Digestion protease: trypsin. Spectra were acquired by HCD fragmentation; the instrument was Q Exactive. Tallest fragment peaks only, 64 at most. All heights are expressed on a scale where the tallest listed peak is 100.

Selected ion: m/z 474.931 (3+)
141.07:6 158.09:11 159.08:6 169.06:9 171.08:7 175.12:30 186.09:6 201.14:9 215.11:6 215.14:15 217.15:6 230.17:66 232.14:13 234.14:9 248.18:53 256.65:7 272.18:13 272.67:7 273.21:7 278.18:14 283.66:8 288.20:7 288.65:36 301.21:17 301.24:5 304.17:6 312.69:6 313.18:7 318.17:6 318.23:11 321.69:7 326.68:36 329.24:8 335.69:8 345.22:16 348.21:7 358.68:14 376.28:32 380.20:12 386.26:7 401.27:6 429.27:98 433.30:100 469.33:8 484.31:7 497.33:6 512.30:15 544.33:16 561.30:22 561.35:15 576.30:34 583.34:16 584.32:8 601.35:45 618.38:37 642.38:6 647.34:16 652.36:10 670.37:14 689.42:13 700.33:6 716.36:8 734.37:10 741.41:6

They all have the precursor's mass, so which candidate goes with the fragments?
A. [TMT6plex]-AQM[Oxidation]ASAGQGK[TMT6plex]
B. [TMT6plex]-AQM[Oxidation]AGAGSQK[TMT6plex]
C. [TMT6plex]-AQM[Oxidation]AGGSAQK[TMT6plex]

Best fit: A
Number of matched b and y ions: 11 for A, 5 for B and 5 for C.

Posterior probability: 0.99
Ion assignments: 141.07: int AS-H2O, 158.09: int GQ-CO, 159.08: int AS, 186.09: int GQ, 217.15: y2 2+, 230.17: cleaved tag, 272.67: y3-NH3 2+, 273.21: a1, 301.21: b1, 376.28: y1, 401.27: a2, 429.27: b2, 433.30: y2, 512.30: b3-CH4SO, 544.33: y3-NH3, 561.35: y3, 576.30: b3, 583.34: b4-CH4SO, 601.35: y4-NH3, 618.38: y4, 647.34: b4, 670.37: b5-CH4SO, 689.42: y5, 716.36: b5-H2O, 734.37: b5, 741.41: b6-CH4SO